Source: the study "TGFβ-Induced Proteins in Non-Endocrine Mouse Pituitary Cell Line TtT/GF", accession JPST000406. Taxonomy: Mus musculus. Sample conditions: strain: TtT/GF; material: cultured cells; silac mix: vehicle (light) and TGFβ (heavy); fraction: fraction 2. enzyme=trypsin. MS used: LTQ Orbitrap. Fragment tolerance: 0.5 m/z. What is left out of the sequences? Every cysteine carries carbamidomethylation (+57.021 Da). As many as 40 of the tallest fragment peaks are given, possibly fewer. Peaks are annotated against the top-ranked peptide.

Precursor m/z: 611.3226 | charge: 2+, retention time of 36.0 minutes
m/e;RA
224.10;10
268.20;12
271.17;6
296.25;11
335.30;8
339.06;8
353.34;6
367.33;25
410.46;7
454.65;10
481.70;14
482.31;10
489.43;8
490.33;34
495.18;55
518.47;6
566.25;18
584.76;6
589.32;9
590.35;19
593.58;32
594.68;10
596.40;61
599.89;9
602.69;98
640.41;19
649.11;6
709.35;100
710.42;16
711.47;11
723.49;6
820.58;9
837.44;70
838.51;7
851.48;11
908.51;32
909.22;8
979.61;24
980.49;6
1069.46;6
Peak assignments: y(2) +AK(+6.02) 224.10; y(3) +E 353.34; y(4) +E 482.31; y(5) +N 596.40; y(6) +L 709.35; y(7) +Q 837.44; y(8) +A 908.51; y(8)(2+) 454.65; y(9) +A 979.61; y(9)(2+) 490.33; b(10) 1069.46; y(3)-H2O 335.30; y(7)-NH3 820.58; y(7)-H2O(2+) 410.46; b(3)-H2O 296.25; b(4)-H2O 367.33; b(5)-H2O 495.18; b(7)-NH3 723.49; b(8)-H2O 851.48; p-H2O(2+) 602.69; y(6) isotope 710.42; y(7) isotope 838.51
Proposed peptide: ELAAQLNEEAK(+6.02)
Est. probability: 99%
Close rivals: none found
Calculated mass: 1220.6344 Da | Precursor error: -3.1 ppm | Explained intensity: 75% | Bond coverage: 9 of 10 | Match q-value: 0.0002